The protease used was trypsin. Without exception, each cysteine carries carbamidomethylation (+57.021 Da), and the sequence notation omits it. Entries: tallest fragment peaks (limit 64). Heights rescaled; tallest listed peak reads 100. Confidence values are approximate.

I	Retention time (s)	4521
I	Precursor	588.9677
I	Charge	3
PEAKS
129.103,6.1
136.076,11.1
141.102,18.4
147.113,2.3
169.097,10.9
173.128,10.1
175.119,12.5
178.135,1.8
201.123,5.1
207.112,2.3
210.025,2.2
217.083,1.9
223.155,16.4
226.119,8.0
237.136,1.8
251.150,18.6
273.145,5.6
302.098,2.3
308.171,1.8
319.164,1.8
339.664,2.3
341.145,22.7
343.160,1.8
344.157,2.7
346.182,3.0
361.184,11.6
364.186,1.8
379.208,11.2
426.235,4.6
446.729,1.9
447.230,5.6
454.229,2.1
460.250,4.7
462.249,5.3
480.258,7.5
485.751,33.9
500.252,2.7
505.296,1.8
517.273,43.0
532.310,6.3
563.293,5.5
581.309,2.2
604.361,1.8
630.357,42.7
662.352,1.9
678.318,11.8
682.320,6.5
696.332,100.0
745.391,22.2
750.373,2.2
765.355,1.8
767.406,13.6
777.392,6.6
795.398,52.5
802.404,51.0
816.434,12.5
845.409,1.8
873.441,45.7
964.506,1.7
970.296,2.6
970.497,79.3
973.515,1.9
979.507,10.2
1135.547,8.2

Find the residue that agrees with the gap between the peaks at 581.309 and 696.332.
They sit 115.023 apart, and that matches aspartate (D) (residue mass 115.027).

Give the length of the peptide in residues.
A total of 18 residues.

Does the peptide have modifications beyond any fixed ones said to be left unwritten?
No, nothing to report.

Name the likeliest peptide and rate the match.
HIGATTDVPAGDIGVGER (prob. 99%)

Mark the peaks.
141.102	int. PA-CO
169.097	int. PA
175.119	y1
217.083	int. TD
223.155	a2
226.119	int. PAG
251.150	b2
308.171	b3
339.664	b7-H2O++
341.145	int. PAGD
343.160	int. GDIG
344.157	y3-NH3
361.184	y3
364.186	y7-H2O++
379.208	b4
446.729	b9++
454.229	int. PAGDI
460.250	y4
462.249	b5-H2O
480.258	b5
485.751	y10++
500.252	y5-NH3
517.273	y5
563.293	b6-H2O
581.309	b6
630.357	y6
678.318	b7-H2O
696.332	b7
745.391	y7
767.406	a8
777.392	b8-H2O
795.398	b8
802.404	y8
873.441	y9
970.497	y10
1135.547	b12

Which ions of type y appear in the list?
y1, y3, y4, y5, y6, y7, y8, y9 and y10.

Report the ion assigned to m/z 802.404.
The peak at m/z 802.404 comes from y8, that is, the last 8 residues (GDIGVGER), charge 1+.

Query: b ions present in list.
b2, b3, b4, b5, b6, b7, b8, b9 and b12.